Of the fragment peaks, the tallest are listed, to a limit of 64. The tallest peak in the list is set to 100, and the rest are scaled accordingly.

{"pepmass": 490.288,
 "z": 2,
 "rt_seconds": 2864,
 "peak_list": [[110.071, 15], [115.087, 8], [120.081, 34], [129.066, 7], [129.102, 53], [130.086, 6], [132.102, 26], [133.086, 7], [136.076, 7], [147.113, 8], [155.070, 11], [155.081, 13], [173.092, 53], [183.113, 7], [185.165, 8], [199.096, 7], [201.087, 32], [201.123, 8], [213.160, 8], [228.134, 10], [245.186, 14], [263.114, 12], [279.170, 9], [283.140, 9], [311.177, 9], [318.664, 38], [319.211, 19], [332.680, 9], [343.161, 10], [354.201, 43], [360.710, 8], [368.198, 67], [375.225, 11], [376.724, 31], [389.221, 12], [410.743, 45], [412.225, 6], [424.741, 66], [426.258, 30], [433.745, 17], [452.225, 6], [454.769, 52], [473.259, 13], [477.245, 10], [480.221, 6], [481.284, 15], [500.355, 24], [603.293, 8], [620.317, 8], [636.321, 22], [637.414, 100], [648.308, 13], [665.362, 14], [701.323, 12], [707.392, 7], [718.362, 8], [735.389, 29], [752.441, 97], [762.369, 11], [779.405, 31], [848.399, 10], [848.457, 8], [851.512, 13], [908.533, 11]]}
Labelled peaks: 132.10 y1 | 245.19 y2 | 500.36 y4 | 637.41 y5 | 319.21 y5^2+ | 752.44 y6 | 376.72 y6^2+ | 851.51 y7 | 426.26 y7^2+ | 908.53 y8 | 454.77 y8^2+ | 129.07 b2 | 228.13 b3 | 343.16 b4 | 480.22 b5 | 636.32 b6 | 318.66 b6^2+ | 735.39 b7 | 368.20 b7^2+ | 424.74 b8^2+ | 718.36 b7-NH3 | 452.23 a5 | 707.39 a7 | 481.28 parent-H2O^2+ | 185.17 int VI-CO | 213.16 int VI | 110.07 immonium H
Match: AGVDHRVIL
Reliability: 0.99
Other contenders: none close
Mods: none
Monoisotopic mass: 978.5611 Da
Matched intensity: 56%
Organism: Homo sapiens
Measured neutral mass: 978.561 Da

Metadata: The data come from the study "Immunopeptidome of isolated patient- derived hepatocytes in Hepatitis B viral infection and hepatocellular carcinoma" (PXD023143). Sample origin: Homo sapiens. Sample conditions: extract: HLA-I bound peptides (immunoprecipitation). No protease step here; the peptides were measured undigested. Instrument = Orbitrap Fusion Lumos; fragmentation = HCD.